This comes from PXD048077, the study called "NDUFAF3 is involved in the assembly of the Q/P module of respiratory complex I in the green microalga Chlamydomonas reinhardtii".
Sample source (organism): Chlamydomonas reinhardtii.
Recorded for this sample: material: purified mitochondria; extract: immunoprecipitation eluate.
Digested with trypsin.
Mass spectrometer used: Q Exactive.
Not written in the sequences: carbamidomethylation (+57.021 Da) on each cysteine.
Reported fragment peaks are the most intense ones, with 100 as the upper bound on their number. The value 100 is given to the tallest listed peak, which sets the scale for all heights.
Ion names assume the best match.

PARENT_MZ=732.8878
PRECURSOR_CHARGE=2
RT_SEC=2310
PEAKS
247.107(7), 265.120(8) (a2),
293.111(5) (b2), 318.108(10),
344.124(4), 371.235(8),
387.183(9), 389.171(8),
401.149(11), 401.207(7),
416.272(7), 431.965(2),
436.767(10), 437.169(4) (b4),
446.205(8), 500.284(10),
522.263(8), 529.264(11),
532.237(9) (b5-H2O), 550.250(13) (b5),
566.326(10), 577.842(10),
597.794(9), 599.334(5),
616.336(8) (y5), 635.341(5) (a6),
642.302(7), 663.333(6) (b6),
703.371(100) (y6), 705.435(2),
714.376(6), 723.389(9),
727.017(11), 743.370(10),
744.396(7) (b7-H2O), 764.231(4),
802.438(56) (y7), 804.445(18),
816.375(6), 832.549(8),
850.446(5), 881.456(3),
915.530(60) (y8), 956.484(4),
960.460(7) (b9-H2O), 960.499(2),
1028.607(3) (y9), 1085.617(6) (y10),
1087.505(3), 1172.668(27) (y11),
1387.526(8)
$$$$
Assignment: EYSGLLVSEALQR
Confidence: high, 99%
Alternatives: -
Modifications: none
Elemental formula: C64H105N17O22
Calculated monoisotopic mass: 1463.7620 Da
Error: -0.7 ppm
Bond coverage: 7 of 12
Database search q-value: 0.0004
Protein: Uncharacterized protein (CHLRE_17g704901v5, A8IPS3)
Location: 124-136
Species: Chlamydomonas reinhardtii
Precursor neutral mass: 1463.761 Da
Residues the ladder does not order: E1-Y2, E9-R13